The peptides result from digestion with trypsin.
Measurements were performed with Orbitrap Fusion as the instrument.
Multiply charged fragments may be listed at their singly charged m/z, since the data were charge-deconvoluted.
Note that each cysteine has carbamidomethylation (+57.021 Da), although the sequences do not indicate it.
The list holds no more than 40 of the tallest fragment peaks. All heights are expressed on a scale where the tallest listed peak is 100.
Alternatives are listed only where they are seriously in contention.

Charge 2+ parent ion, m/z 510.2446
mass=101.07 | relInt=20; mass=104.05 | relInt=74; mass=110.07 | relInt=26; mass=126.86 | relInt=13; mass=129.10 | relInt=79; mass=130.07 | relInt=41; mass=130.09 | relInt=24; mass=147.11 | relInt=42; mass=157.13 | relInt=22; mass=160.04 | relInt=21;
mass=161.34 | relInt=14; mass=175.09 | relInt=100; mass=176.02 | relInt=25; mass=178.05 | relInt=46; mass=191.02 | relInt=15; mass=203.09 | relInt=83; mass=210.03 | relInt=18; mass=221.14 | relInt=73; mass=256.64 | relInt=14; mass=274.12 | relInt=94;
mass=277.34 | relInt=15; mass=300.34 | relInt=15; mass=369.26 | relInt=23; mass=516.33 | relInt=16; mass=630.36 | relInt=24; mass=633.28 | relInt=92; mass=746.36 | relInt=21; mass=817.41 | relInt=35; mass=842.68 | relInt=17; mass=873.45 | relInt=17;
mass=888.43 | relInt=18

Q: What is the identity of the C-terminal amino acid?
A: K = lysine.

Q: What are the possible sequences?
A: MAAIGDENAK (very strong, 99%)

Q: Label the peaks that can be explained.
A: 104.05 imm M, 129.10 y1-H2O+, 130.09 y1-NH3+, 147.11 y1+, 175.09 a2+, 203.09 b2+, 274.12 b3+, 633.28 y6+, 746.36 y7+, 817.41 y8+, 888.43 y9+

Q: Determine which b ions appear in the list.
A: b2 and b3.